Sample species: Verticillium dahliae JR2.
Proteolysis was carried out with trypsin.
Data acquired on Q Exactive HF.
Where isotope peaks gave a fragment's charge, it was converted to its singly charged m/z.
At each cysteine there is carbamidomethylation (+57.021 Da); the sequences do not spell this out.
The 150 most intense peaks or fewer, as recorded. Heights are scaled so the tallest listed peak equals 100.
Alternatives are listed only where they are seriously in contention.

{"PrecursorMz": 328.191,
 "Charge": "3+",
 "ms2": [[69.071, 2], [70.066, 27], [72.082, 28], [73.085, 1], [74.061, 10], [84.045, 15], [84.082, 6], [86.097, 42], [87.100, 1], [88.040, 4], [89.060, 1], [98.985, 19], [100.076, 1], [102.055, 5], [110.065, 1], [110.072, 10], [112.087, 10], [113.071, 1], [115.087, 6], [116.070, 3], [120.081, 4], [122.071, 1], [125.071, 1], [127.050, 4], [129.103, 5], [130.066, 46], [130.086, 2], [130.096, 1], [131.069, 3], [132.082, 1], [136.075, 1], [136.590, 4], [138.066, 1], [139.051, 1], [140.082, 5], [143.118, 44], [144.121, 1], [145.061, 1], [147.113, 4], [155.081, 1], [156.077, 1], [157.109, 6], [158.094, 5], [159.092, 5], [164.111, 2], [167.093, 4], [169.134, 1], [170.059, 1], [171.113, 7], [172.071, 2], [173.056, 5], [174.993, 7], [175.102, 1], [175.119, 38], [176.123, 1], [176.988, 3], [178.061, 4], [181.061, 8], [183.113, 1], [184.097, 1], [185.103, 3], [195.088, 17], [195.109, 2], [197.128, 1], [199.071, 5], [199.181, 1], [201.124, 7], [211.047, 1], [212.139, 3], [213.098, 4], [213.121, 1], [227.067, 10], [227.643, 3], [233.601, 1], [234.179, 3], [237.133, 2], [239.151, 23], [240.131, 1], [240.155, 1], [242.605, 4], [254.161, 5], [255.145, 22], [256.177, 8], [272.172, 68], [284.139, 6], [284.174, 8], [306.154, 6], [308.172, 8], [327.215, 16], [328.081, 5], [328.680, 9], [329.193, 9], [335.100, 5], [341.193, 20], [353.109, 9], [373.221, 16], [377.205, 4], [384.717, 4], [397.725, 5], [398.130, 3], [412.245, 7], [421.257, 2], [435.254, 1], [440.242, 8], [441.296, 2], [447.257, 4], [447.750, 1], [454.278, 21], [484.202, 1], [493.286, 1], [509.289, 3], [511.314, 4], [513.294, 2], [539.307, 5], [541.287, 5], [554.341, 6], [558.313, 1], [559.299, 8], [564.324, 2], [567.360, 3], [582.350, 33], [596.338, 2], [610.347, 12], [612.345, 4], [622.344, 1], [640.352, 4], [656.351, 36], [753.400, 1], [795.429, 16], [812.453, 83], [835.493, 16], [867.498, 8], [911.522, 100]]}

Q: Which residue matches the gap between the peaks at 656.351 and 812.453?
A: Gap of 156.102 observed, consistent with residue mass 156.101 for arginine (R).

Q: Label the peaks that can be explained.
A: 175.119 -> y1, 272.172 -> y2, 136.590 -> y2^2, 373.221 -> y3, 559.299 -> y4, 656.351 -> y5, 812.453 -> y6, 911.522 -> y7, 171.113 -> b2, 164.111 -> b3^2, 610.347 -> b5, 157.109 -> y1-H2O, 158.094 -> y1-NH3, 254.161 -> y2-H2O, 255.145 -> y2-NH3, 541.287 -> y4-H2O, 795.429 -> y6-NH3, 397.725 -> y6-H2O^2, 447.257 -> y7-H2O^2, 447.750 -> y7-NH3^2, 143.118 -> a2, 582.350 -> a5, 256.177 -> internal-VR, 284.139 -> internal-PW, 440.242 -> internal-RPW, 539.307 -> internal-VRPW, 70.066 -> imm P, 72.082 -> imm V, 74.061 -> imm T, 112.087 -> imm R-NH3, 159.092 -> imm W, 73.085 -> imm V isotope, 144.121 -> a2 isotope, 176.123 -> y1 isotope

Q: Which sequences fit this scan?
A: AVRPWTPR (confidence 99%)

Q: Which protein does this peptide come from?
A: 60S ribosomal protein L6 (BJF96_g4829, A0A2J8C4L0), residues 44 to 51.

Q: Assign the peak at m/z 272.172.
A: The peak at m/z 272.172 belongs to y2, i.e. the last 2 residues (PR), charge 1+.